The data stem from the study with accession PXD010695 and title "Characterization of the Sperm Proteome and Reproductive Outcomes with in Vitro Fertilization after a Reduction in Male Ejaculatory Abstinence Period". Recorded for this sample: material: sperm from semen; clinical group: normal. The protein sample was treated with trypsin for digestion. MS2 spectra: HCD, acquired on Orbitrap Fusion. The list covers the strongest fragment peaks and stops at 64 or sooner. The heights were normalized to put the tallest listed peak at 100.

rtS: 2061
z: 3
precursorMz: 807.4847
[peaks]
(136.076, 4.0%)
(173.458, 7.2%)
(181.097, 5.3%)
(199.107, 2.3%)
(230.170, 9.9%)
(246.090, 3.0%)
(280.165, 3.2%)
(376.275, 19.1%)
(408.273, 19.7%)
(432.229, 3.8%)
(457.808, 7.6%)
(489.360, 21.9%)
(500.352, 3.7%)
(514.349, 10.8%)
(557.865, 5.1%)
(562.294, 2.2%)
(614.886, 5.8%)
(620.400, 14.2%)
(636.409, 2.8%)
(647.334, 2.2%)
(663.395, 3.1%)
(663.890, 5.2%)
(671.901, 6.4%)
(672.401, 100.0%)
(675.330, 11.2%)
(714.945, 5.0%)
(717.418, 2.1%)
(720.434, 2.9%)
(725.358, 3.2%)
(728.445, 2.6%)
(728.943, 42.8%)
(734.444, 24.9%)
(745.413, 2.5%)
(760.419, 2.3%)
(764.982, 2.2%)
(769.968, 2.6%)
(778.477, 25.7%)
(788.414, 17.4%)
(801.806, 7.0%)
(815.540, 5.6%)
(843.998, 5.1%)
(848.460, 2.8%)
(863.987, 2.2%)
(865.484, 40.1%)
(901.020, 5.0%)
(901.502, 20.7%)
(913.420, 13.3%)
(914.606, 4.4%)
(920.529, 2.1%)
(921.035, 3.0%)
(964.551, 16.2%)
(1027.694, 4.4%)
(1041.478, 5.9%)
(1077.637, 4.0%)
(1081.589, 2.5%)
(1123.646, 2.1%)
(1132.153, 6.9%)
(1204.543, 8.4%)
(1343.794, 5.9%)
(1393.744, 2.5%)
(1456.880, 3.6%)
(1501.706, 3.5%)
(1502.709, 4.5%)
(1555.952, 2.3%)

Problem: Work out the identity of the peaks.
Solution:
- 376.28: y_1 +K[TMT6plex]
- 489.36: y_2 +L
- 620.40: y_3 +M
- 734.44: y_4 +N
- 865.48: y_5 +M
- 964.55: y_6 +V
- 1077.64: y_7 +L
- 1393.74: y_10 +SND
- 815.54: b_3 +[TMT6plex]-K[TMT6plex]LD
- 408.27: b_3(2+)
- 914.61: b_4 +V
- 457.81: b_4(2+)
- 1027.69: b_5 +L
- 514.35: b_5(2+)
- 557.87: b_6(2+) +S
- 614.89: b_7(2+) +N
- 1343.79: b_8 +D
- 672.40: b_8(2+)
- 1456.88: b_9 +L
- 728.94: b_9(2+)
- 1555.95: b_10 +V
- 778.48: b_10(2+)
- 844.00: b_11(2+) +M
- 901.02: b_12(2+) +N
- 717.42: y_4-17
- 848.46: y_5-17
- 663.40: b_8-18(2+)
- 663.89: b_8-17(2+)
- 720.43: b_9-17(2+)
- 769.97: b_10-17(2+)
- 801.81: parent-17(3+)
- 246.09: internal MN
- 230.17: tag ion

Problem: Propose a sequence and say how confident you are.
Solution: [TMT6plex]-K[TMT6plex]LDVLSNDLVMNMLK[TMT6plex] (0.90)

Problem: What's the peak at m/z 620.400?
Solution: The ion y_3 gives the peak at m/z 620.400; it corresponds to the last 3 residues (MLK), charge 1+.

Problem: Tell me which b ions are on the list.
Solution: b3, b4, b5, b6, b7, b8, b9, b10, b11 and b12.

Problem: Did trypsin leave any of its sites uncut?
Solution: Missed sites: 1, after K1.